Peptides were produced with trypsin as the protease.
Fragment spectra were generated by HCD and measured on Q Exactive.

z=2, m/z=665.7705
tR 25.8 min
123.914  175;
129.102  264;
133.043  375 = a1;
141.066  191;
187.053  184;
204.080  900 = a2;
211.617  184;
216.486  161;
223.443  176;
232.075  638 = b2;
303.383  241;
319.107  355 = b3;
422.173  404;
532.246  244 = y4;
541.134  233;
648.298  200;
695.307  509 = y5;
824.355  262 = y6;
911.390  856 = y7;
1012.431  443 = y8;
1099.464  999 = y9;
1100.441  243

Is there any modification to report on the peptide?
Yes, the peptide bears carbamidomethylation on C1.

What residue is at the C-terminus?
Arginine, written R.

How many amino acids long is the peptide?
11 residues.

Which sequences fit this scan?
C[+57.0215]ASTSEYNNER
Probability correct: 0.99
Close rivals: n/a

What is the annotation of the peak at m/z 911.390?
m/z 911.390 corresponds to y7, i.e. the last 7 residues (SEYNNER), charge 1+.

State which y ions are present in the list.
y4, y5, y6, y7, y8 and y9.

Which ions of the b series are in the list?
b2 and b3.

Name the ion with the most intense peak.
The identity of the m/z 1099.464 peak is y9: the last 9 residues (STSEYNNER), charge 1+.